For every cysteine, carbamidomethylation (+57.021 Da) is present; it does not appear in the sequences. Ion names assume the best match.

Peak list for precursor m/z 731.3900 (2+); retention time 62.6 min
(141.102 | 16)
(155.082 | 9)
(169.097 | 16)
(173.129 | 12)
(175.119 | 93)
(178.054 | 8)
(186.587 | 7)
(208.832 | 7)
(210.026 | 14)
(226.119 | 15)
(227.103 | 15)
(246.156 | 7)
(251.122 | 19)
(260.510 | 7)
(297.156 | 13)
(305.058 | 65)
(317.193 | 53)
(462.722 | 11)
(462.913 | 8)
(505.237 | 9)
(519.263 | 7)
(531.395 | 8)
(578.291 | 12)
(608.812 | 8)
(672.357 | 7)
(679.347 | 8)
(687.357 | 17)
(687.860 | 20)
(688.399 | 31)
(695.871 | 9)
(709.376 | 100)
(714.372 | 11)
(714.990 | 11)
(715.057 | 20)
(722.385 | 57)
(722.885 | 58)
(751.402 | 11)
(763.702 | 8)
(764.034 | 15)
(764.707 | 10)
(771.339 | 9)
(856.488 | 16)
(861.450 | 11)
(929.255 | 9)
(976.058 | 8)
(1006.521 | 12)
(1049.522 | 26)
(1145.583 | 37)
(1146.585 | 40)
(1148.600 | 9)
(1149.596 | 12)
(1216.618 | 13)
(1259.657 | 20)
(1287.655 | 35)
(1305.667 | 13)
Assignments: none made
What it could be: none found
Precursor neutral mass: 1460.765 Da

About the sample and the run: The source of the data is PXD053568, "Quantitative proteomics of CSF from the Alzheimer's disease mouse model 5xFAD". Organism of origin: Mus musculus. Experimental condition: material: cerebrospinal fluid. Digestion: trypsin. The instrument in this experiment was Q Exactive HF; ions were fragmented by HCD.